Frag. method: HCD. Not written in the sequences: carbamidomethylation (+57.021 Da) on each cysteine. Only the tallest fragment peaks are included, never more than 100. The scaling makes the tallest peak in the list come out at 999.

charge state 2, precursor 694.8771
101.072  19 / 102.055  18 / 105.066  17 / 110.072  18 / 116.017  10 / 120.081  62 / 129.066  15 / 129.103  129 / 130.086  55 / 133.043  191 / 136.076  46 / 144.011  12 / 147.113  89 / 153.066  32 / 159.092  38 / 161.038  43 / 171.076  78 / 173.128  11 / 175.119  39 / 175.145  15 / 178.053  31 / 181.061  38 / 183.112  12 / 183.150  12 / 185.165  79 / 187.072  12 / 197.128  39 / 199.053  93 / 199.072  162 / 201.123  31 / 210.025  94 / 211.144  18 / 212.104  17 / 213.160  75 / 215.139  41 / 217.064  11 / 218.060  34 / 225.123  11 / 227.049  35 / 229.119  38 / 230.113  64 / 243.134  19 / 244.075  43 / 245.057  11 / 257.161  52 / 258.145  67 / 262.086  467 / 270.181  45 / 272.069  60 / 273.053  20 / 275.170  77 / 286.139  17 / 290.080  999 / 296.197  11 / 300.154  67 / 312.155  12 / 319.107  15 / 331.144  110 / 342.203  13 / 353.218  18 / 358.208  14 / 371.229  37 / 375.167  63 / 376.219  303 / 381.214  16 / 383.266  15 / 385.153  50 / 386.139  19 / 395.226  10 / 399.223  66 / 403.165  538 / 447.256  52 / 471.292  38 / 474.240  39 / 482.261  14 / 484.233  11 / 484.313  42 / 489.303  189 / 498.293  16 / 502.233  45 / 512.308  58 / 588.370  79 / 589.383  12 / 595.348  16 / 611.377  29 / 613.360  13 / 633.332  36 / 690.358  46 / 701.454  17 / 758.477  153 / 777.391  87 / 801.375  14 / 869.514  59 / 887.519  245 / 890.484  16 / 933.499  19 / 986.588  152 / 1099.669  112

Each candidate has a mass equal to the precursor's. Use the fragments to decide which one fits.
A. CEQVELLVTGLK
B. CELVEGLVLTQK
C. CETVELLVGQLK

Selected: B, CELVEGLVLTQK.

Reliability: very strong, 99%
Explained peaks:
290.080,b2
403.165,b3
262.086,a2
376.219,y3
887.519,y8
133.043,a1
489.303,y4
758.477,y7
986.588,y9
129.103,y1-H2O
1099.669,y10
147.113,y1
588.370,y5
185.165,int LV-CO
275.170,y2
213.160,int LV
258.145,y2-NH3
300.154,int EGL
399.223,int LVEG
230.113,int TQ
375.167,a3
272.069,b2-H2O
869.514,y8-H2O
130.086,y1-NH3
257.161,y2-H2O
385.153,b3-H2O
502.233,b4
270.181,int GLV
215.139,int LT
197.128,int LT-H2O
474.240,a4
471.292,y4-H2O
229.119,int VE
371.229,y7-NH3++
201.123,int VE-CO
243.134,int EL
101.072,imm(Q)
102.055,imm(E)
701.454,y6
212.104,int TQ-H2O
286.139,int VEG
383.266,int GLVL
358.208,y3-H2O
801.375,b7
342.203,int ELV
187.072,int EG
225.123,int EL-H2O